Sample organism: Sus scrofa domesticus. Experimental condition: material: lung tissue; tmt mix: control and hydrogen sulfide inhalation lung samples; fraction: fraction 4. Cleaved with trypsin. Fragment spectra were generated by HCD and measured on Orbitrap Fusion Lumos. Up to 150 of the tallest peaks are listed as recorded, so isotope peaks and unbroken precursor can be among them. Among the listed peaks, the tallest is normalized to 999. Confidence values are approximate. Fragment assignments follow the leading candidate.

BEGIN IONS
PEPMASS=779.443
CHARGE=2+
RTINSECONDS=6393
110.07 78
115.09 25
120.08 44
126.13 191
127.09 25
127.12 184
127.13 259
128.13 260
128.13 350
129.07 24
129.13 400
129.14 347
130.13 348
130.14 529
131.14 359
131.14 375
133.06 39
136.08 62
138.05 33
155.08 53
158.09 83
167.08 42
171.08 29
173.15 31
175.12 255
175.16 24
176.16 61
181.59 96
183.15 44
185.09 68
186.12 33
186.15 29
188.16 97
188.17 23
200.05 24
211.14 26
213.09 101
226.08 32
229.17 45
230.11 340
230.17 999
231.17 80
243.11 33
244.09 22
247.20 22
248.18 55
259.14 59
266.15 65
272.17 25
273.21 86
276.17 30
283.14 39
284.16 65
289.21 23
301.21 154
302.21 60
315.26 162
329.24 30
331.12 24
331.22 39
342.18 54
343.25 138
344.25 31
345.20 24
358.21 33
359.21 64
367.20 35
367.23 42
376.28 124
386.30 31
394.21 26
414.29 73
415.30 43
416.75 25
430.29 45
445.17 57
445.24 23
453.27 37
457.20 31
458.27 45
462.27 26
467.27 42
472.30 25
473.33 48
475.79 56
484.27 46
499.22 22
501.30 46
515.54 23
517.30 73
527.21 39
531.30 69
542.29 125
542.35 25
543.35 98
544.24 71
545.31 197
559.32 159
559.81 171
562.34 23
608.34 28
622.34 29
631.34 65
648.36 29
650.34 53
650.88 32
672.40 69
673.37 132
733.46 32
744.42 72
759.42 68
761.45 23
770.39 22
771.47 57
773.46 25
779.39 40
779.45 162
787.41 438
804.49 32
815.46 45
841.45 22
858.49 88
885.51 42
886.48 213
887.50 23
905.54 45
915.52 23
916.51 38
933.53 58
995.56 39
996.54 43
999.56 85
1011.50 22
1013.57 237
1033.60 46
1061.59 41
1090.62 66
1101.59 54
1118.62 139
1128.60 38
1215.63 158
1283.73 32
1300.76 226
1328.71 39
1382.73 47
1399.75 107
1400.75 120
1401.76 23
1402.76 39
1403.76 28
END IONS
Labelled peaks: 230.17 cleaved tag, 130.14 reporter ion, 787.41 b5, 129.13 reporter ion, 131.14 reporter ion, 131.14 reporter ion, 128.13 reporter ion, 130.13 reporter ion, 129.14 reporter ion, 128.13 reporter ion, 127.13 reporter ion, 175.12 y1, 1013.57 y9, 886.48 b6, 545.31 b3, 126.13 reporter ion, 127.12 reporter ion, 315.26 a1, 779.45 parent^2+, 559.32 y5, 1215.63 y11, 343.25 b1, 673.37 b4, 542.29 y5-NH3, 858.49 a6, 999.56 b7, 158.09 y1-NH3, 231.17 cleaved tag isotope, 672.40 y6, 759.42 a5, 284.16 internal PSV, 266.15 internal PSV-H2O, 259.14 y2-NH3, 445.17 internal SDQN, 771.47 y7, 342.18 internal QNV, 430.29 b2, 996.54 y9-NH3, 885.51 y8, 995.56 y9-H2O, 1128.60 y10, 358.21 y3-NH3, 457.20 internal DQNV, 276.17 y2, 462.27 y4, 331.12 internal SDQ, 445.24 y4-NH3, 770.39 b5-NH3
Peptide: (+229.16)-ISDQNVIPSVTR [99%]
Modified residues: a TMT 6/10/11-plex tag on the N-terminus | Molecular formula: C64[13C]4H117N18[15N]O22 | Calculated monoisotopic mass: 1556.8725 Da | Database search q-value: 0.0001 | Protein match: GRB10 interacting GYF protein 2 (GIGYF2, A0A0B8RVW3) | Protein positions: 670-681 | Measured neutral mass: 1556.871 Da | Order not fixed by the main ion series: S9-V10